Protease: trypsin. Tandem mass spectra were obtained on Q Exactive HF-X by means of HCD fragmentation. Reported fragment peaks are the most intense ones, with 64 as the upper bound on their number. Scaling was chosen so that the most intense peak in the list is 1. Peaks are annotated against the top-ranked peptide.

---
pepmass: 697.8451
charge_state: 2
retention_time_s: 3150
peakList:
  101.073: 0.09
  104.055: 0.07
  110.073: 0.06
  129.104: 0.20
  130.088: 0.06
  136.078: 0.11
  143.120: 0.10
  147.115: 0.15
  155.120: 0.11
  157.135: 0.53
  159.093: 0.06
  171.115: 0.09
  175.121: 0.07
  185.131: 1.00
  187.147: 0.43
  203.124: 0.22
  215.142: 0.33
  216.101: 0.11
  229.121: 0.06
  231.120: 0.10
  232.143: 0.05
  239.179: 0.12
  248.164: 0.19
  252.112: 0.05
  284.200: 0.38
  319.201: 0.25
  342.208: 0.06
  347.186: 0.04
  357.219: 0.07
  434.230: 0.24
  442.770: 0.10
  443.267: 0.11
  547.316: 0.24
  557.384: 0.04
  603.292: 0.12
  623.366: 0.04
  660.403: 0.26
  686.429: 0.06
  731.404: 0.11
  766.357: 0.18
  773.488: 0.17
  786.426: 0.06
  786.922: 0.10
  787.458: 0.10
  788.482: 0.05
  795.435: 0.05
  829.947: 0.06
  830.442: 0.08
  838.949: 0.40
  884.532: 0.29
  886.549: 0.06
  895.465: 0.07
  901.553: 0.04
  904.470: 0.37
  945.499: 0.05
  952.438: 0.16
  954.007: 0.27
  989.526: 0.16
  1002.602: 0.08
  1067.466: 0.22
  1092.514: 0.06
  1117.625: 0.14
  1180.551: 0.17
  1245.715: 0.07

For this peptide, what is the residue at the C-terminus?
Arginine, written R.

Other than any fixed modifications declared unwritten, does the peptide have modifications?
No, none to report.

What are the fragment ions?
187.147 -> a2; 215.142 -> b2; 1067.466 -> y8; 766.357 -> y6; 1180.551 -> y9; 952.438 -> y7; 603.292 -> y5; 136.078 -> imm Y; 101.073 -> imm Q; 175.121 -> y1; 159.093 -> imm W; 232.143 -> y2

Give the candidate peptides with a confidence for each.
TLLDWYNQEGR (confidence 0.99)
Likely interfering peptide: KNDGQTIYDGLPTEVALVR (3+, m/z 697.04): 557.384 -> y5; 686.429 -> y6; 884.532 -> y8; 1092.514 -> b10